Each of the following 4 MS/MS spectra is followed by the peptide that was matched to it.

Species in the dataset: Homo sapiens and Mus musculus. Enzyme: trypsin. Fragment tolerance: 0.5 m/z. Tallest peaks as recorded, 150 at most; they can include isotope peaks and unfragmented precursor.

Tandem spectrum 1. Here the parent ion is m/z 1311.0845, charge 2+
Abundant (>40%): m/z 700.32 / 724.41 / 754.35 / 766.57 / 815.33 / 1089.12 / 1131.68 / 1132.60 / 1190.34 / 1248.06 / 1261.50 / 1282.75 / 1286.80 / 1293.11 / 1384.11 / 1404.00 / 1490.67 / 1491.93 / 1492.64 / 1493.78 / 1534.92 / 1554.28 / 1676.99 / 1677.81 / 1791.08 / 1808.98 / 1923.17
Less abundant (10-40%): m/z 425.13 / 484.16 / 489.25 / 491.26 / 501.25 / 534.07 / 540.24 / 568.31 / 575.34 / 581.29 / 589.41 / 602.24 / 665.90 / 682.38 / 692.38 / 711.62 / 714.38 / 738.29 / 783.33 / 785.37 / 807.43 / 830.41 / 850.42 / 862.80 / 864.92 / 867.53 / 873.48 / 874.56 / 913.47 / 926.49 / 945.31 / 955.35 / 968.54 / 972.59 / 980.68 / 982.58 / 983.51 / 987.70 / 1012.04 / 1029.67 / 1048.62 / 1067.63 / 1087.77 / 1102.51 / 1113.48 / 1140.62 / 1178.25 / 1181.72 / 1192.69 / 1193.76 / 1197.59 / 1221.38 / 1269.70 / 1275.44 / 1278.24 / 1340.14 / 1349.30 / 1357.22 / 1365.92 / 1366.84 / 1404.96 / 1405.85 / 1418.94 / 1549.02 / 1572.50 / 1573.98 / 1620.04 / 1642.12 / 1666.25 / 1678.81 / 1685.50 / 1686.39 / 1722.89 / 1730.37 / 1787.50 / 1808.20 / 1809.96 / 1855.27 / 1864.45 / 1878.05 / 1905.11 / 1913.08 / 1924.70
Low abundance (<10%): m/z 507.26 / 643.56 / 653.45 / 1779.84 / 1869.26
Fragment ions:
873.48  y7
1087.77  y9 +TL
1248.06  y10 +C[+57.0215]
1404.00  y12 +VG
1490.67  y13 +S
1676.99  y14 +W
1808.20  y15 +M
1923.17  y16 +D
1131.68  b9
1534.92  b13
1905.11  y16-18
568.31  b5-18
1132.60  b9 isotope
1404.96  y12 isotope
1677.81  y14 isotope
Candidate peptides:
  SYDYGIDMWSVGC[+57.0215]TLYELYTGK (confidence 0.90)

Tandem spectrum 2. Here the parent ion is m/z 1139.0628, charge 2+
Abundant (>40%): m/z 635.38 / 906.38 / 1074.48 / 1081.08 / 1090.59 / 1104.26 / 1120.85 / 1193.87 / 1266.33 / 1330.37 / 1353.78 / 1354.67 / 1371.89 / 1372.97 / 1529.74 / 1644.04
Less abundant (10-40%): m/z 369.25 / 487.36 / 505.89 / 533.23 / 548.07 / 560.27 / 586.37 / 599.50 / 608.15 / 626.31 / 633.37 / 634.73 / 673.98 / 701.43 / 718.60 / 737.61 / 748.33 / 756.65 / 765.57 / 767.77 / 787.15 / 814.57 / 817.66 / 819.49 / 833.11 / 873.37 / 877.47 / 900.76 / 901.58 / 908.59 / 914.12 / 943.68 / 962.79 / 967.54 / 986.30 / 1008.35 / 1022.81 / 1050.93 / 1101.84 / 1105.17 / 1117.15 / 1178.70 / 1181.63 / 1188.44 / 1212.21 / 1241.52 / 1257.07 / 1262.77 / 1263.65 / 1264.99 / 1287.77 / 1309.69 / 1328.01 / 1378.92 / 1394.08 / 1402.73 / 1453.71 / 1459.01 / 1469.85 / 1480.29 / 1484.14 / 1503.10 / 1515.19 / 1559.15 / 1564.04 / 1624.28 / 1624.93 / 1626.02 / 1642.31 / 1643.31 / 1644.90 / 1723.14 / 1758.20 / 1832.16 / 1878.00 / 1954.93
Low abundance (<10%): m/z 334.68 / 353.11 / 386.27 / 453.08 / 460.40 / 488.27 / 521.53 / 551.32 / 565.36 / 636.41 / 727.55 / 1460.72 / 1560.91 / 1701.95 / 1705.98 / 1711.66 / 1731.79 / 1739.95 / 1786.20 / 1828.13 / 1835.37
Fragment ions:
548.07  y5
635.38  y6 +S
748.33  y7 +L
819.49  y8 +A
906.38  y9 +S
901.58  b9
1371.89  b13
1529.74  b15 +SA
353.11  b4-18
1353.78  b13-18
1624.93  b16-18
1711.66  b17-18
626.31  a7
873.37  a9
1372.97  b13 isotope
1626.02  b16-18 isotope
Candidate peptides:
  SVPSAIVSC[+57.0215]LEEVSALSTEELG (confidence 0.90)

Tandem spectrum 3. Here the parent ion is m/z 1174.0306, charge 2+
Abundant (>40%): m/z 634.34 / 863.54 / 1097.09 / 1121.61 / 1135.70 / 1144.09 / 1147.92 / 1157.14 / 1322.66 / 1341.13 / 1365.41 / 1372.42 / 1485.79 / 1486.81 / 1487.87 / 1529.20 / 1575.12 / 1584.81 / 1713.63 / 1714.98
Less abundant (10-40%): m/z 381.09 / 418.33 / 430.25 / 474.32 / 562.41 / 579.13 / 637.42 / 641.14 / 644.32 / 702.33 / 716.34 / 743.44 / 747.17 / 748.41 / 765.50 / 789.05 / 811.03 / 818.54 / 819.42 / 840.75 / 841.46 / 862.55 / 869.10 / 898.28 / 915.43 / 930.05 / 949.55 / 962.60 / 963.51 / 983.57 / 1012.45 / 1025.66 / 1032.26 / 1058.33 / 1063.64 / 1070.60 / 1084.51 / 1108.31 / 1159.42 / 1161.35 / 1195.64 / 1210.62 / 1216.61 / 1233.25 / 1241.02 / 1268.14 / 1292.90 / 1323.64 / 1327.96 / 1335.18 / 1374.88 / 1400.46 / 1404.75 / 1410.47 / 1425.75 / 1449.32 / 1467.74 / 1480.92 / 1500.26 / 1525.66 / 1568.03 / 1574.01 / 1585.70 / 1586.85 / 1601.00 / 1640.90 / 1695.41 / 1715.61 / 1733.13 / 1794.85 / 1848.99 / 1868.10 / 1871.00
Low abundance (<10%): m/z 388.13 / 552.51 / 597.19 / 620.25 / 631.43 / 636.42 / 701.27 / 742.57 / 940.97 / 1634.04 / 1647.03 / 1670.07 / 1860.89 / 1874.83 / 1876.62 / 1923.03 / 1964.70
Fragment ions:
474.32  y4
634.34  y5 +C[+57.0215]
818.54  y7 +AL
1322.66  y11
1485.79  y12 +Y
743.44  y12^2
1584.81  y13 +V
1860.89  y15 +EF
862.55  b7
1025.66  b8 +Y
1400.46  b11 +EDM
1713.63  b14 +EAL
1467.74  y12-18
819.42  y7 isotope
1323.64  y11 isotope
1486.81  y12 isotope
1585.70  y13 isotope
Candidate peptides:
  DLEEEFVYEDMEALC[+57.0215]SVLR (confidence 0.99)

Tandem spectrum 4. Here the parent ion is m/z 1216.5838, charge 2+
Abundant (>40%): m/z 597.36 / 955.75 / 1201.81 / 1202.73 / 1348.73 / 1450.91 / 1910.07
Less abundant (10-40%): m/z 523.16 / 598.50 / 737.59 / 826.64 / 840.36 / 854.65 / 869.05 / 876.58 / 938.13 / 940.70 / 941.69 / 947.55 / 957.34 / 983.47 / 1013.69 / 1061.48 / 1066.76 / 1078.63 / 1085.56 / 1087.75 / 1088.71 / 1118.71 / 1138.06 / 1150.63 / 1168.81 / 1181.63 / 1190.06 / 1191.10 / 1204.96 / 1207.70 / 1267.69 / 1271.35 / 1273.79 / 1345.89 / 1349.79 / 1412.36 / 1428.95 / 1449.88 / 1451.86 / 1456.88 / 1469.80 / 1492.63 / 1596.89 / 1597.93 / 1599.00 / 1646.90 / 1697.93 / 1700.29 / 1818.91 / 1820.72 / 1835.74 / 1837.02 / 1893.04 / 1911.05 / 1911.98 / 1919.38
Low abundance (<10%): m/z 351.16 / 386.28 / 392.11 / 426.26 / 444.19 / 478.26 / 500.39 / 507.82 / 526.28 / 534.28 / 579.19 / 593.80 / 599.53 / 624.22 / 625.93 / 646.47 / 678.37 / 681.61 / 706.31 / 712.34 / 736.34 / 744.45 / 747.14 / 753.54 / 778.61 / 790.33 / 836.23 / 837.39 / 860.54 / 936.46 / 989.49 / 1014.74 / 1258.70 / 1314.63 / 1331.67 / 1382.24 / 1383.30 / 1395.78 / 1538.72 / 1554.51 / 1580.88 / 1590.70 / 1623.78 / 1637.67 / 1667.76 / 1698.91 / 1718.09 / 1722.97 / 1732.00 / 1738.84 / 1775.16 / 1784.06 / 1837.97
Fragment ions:
500.39  y4
597.36  y5 +P
712.34  y6 +D
826.64  y7 +N
940.70  y8 +N
1087.75  y9 +F
1201.81  y10 +N
1348.73  y11 +F
1449.88  y12 +T
1596.89  y13 +F
1697.93  y14 +T
1910.07  y16 +PD
955.75  y16^2
1078.63  y18^2 +MD
523.16  b4
836.23  b7 +PDT
983.47  b8 +F
1345.89  b11 +TFN
1492.63  b12 +F
1835.74  b15 +NND
1331.67  y11-17
1893.04  y16-17
1066.76  b9-18
1818.91  b15-17
1207.70  prec-18^2
598.50  y5 isotope
1088.71  y9 isotope
1349.79  y11 isotope
1450.91  y12 isotope
1597.93  y13 isotope
1698.91  y14 isotope
1911.05  y16 isotope
Candidate peptides:
  YLMDPDTFTFNFNNDPLVLR (confidence 0.99)